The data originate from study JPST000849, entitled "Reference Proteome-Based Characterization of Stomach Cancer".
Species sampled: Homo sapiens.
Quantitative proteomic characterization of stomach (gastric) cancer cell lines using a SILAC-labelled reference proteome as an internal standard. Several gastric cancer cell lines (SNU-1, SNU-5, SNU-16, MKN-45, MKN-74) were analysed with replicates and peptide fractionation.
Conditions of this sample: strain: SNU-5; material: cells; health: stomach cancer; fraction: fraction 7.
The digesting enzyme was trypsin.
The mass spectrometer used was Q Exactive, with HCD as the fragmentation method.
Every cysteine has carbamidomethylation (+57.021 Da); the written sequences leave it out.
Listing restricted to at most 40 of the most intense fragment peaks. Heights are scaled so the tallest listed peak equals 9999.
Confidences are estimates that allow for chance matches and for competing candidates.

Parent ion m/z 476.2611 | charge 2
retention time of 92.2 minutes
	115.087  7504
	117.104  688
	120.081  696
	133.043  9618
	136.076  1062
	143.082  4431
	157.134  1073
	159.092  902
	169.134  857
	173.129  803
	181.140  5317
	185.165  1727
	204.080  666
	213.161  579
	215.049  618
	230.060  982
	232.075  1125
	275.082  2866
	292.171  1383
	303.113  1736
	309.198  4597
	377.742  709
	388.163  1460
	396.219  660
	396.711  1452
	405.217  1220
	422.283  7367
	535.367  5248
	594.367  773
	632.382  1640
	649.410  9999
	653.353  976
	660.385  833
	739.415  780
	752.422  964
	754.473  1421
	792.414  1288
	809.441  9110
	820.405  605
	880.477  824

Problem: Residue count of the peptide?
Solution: 8 residues in total.

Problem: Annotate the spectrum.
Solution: 181.14 (y1 +R(+6)), 309.20 (y2 +Q), 422.28 (y3 +L), 535.37 (y4 +L), 649.41 (y5 +N), 809.44 (y6 +C), 880.48 (y7 +A), 143.08 (b2 +AA), 303.11 (b3 +C), 292.17 (y2-NH3), 632.38 (y5-NH3), 792.41 (y6-NH3), 396.71 (y6-NH3(2+)), 115.09 (a2), 204.08 (int(AC-CO)), 232.08 (int(AC)), 275.08 (int(CN)), 388.16 (int(CNL)), 133.04 (imm. C(cam))

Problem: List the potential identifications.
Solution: AACNLLQR(+6)
Confidence in the match: 0.99
Close rivals: none in contention

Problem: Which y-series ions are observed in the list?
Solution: y1, y2, y3, y4, y5, y6 and y7.

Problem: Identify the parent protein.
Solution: ATP-dependent 6-phosphofructokinase, platelet type (PFKP, Q01813), residues 110 to 117.

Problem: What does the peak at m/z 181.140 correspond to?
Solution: The peak at m/z 181.140 comes from y1, that is, the last residue (R), charge 1+.